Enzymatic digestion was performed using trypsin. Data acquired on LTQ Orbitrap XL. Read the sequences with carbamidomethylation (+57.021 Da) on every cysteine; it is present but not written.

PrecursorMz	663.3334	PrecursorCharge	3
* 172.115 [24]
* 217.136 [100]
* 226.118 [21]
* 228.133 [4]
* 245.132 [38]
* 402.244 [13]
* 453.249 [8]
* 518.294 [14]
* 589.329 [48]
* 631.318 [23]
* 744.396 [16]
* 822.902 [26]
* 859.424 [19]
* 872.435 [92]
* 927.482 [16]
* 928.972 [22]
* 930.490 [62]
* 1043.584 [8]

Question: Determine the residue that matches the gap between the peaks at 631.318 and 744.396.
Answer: The distance between the peaks is 113.078, which fits the residue mass of leucine or isoleucine (L/I), 113.084.

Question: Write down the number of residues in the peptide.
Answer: It contains 17 residues.

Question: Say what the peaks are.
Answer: {"402.24": "y3", "631.32": "y5", "744.40": "y6", "859.42": "y7", "822.90": "y14++", "872.44": "y15++", "928.97": "y16++", "245.13": "b2", "927.48": "b8", "217.14": "a2", "228.13": "int. LN"}

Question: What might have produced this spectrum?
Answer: MLVMRPAQMADLNDVQR
Match confidence: 99%

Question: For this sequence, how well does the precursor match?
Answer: Theory gives m/z 663.3340; the error is then -0.9 ppm.

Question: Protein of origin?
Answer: Arginine N-succinyltransferase, subunit alpha (astA-II, Q88EI2), residues 1 to 17.

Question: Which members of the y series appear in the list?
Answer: y3, y5, y6, y7, y14, y15 and y16.